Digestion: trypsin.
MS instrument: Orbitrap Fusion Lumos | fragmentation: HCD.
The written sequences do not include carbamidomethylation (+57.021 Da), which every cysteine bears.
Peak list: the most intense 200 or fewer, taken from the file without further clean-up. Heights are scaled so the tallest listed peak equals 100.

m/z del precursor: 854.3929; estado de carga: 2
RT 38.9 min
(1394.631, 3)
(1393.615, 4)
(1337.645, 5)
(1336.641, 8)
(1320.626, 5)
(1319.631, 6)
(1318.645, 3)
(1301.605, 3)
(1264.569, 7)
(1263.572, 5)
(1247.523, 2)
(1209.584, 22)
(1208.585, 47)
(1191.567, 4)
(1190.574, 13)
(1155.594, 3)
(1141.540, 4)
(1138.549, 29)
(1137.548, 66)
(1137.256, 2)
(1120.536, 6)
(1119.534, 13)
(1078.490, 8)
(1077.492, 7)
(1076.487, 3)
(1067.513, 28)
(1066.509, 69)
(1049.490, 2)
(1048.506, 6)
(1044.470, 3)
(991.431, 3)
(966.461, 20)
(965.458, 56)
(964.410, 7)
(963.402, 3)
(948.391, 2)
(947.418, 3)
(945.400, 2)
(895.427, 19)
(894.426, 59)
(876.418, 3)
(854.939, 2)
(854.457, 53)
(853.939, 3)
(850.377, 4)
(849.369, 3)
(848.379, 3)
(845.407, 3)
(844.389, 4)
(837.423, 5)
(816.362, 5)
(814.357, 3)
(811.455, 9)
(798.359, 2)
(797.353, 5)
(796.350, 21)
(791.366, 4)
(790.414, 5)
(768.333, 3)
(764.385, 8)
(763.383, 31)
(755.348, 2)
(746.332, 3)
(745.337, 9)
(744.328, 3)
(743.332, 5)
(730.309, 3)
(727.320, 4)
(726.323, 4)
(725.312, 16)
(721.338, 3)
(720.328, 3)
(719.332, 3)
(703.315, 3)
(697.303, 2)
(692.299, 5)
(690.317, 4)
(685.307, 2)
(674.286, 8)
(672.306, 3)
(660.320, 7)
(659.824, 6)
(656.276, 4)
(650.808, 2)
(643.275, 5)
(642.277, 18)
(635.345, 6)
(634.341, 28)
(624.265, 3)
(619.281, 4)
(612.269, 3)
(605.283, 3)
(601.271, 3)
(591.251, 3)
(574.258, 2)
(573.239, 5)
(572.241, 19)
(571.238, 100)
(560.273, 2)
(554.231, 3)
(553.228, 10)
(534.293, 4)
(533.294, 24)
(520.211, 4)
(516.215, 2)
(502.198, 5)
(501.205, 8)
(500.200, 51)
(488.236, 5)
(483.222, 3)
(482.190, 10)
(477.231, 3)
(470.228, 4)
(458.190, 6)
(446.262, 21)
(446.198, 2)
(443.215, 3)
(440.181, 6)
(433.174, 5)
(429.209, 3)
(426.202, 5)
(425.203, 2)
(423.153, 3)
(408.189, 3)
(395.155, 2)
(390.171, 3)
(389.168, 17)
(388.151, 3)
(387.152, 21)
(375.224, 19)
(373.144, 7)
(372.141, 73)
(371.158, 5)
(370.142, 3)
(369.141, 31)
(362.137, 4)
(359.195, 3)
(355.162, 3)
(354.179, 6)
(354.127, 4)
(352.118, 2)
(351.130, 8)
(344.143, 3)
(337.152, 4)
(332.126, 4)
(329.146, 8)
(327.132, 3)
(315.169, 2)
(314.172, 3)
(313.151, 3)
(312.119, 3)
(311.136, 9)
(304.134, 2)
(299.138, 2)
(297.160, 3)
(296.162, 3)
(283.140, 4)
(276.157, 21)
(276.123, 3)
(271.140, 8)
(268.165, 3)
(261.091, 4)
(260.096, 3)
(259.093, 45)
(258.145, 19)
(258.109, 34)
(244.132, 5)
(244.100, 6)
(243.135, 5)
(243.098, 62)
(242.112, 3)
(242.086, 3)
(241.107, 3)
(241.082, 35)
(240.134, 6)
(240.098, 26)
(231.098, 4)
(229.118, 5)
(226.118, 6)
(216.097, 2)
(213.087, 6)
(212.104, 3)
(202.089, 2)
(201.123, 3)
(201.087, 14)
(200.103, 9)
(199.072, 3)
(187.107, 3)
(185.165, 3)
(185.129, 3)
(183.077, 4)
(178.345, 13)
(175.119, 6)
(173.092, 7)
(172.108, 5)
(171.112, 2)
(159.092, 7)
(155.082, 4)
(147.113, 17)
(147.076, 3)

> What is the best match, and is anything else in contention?
[Acetyl]-AEEQAATAMETSAVEK (high, 99%)

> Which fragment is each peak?
y1 (147.11), internal-AT-H2O (155.08), internal-AV (171.11), internal-QA-CO (172.11), internal-AT (173.09), internal-QA (200.10), internal-VE-CO (201.12), internal-ET-H2O (213.09), internal-AAT-H2O (226.12), internal-VE (229.12), internal-ET (231.10), internal-EQ-H2O (240.10), internal-EE-H2O (241.08), internal-EE-H2O isotope (242.09), b2 (243.10), b2 isotope (244.10), internal-AAT (244.13), internal-EQ (258.11), y2-H2O (258.15), internal-EE (259.09), internal-EE isotope (260.10), internal-ME (261.09), internal-QAA (271.14), y2 (276.16), internal-TAM (304.13), internal-EQA-H2O (311.14), internal-AATA (315.17), internal-EQA (329.15), internal-AME (332.13), a3 (344.14), b3-H2O (354.13), internal-TSAV (359.20), internal-MET (362.14), internal-EEQ-H2O (369.14), internal-EEQ-H2O isotope (370.14), b3 (372.14), b3 isotope (373.14), y3 (375.22), internal-EEQ (387.15), internal-ETSA (389.17), internal-ETSA isotope (390.17), internal-TAME (433.17), y4 (446.26), internal-EEQA (458.19), b4-H2O (482.19), b4 (500.20), b4 isotope (501.21), y5 (533.29), y5 isotope (534.29), b5-H2O (553.23), b5-H2O isotope (554.23), y11-H2O++ (560.27), b5 (571.24), b5 isotope (572.24), b5 2nd isotope (573.24), b6-H2O (624.27), y6 (634.34), y6 isotope (635.35), b6 (642.28), b6 isotope (643.28), y13-H2O++ (659.82), y13-H2O++ isotope (660.32), b7-H2O (725.31), y7 (763.38), y7 isotope (764.39), b8-H2O (796.35), b8-H2O isotope (797.35), b8-H2O 2nd isotope (798.36), b8 (814.36), y8-H2O (876.42), y8 (894.43), y8 isotope (895.43), b9 (945.40), y9 (965.46), y9 isotope (966.46), y10-H2O (1048.51), y10-NH3 (1049.49), y10 (1066.51), y10 isotope (1067.51), y11-H2O (1119.53), y11-H2O isotope (1120.54), y11 (1137.55), y11 isotope (1138.55), y12-H2O (1190.57), y12 (1208.59), y12 isotope (1209.58), y13 (1336.64), y13 isotope (1337.65)

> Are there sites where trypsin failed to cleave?
Count: 0.

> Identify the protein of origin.
AT3G11930 protein (At3g11930, B9DG73), residues 2 to 17 (not unique: other genes encoding it, 3).